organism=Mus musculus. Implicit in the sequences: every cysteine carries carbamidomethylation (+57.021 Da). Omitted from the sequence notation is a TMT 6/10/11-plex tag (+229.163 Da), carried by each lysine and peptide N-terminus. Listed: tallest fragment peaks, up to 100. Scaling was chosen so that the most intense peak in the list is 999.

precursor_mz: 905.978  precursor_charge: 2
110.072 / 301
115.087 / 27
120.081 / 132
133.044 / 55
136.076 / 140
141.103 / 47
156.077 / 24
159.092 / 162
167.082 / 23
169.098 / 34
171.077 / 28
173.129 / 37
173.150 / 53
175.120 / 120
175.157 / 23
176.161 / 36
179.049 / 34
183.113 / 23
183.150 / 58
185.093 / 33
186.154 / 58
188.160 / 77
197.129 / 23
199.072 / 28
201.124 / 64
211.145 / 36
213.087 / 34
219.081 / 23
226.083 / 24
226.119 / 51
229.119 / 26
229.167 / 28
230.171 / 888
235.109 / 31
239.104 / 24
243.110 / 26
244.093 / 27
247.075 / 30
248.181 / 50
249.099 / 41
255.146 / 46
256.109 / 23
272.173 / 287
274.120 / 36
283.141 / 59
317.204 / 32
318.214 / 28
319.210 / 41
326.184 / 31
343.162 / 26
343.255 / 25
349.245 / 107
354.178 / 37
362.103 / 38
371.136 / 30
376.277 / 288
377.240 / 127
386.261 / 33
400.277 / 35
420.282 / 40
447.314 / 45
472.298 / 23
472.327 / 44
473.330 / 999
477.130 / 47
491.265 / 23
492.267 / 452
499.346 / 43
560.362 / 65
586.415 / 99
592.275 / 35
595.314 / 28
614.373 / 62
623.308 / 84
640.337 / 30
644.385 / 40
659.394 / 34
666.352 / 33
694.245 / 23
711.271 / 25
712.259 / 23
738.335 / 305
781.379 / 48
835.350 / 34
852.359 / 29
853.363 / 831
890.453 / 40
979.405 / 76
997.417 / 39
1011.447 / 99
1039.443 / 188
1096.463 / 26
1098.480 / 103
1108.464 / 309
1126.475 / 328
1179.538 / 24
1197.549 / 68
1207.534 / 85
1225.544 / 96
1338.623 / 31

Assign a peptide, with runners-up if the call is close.
#1 FDMDN(+0.98)WSVIPK (confidence 99%)

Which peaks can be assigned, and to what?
[(120.081, "immonium F"), (159.092, "immonium W"), (183.150, "internal IP-CO"), (211.145, "internal IP"), (219.081, "internal DM-CO"), (230.171, "whole tag"), (247.075, "internal DM"), (256.109, "internal WS-H2O"), (274.120, "internal WS"), (349.245, "a1"), (362.103, "internal DMD"), (376.277, "y1"), (377.240, "b1"), (473.330, "y2"), (477.130, "internal DMDN(+0.98)"), (492.267, "b2"), (586.415, "y3"), (595.314, "a3"), (623.308, "b3"), (738.335, "b4"), (835.350, "b5-H2O"), (853.363, "b5"), (1011.447, "a6"), (1039.443, "b6"), (1098.480, "a7"), (1108.464, "b7-H2O"), (1126.475, "b7"), (1197.549, "a8"), (1207.534, "b8-H2O"), (1225.544, "b8"), (1338.623, "b9")]

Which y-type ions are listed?
y1, y2 and y3.

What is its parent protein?
Beta-galactosidase-1-like protein 2 (Glb1l2, Q3UPY5), residues 533 to 543.

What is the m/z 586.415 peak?
The ion y3 gives the peak at m/z 586.415; it corresponds to the last 3 residues (IPK), charge 1+.